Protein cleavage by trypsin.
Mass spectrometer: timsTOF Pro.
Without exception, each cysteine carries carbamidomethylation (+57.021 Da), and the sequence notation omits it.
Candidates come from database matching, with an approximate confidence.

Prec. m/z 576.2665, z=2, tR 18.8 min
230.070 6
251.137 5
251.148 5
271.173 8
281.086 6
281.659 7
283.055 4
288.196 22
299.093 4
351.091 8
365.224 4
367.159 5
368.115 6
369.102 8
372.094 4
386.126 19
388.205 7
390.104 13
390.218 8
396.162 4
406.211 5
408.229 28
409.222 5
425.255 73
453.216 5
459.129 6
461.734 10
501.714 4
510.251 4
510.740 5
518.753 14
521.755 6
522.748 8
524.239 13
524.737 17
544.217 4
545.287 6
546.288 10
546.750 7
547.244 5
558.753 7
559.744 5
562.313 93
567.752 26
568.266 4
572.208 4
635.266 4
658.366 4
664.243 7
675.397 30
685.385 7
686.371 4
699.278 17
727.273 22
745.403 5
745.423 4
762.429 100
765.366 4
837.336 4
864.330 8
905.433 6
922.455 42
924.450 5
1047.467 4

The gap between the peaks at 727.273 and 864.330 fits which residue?
The spacing comes out at 137.057. That corresponds to histidine (H), residue mass 137.059.

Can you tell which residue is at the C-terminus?
Arginine (R)

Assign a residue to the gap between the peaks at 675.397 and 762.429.
Gap of 87.032 observed, consistent with residue mass 87.032 for serine (S).

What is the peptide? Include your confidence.
DNCSLHHLR - high, 99%

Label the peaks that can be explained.
288.196 (y2+ +LR); 425.255 (y3+ +H); 562.313 (y4+ +H); 281.659 (y4++); 675.397 (y5+ +L); 762.429 (y6+ +S); 922.455 (y7+ +C); 461.734 (y7++); 518.753 (y8++ +N); 390.104 (b3+ +DNC); 727.273 (b6+ +SLH); 864.330 (b7+ +H); 271.173 (y2-NH3+); 408.229 (y3-NH3+); 545.287 (y4-NH3+); 658.366 (y5-NH3+); 745.403 (y6-NH3+); 905.433 (y7-NH3+); 453.216 (y7-NH3++); 372.094 (b3-H2O+); 572.208 (b5-H2O+); 699.278 (a6+); 567.752 (precursor-NH3++); 251.148 (internal-LH); 388.205 (internal-LHH)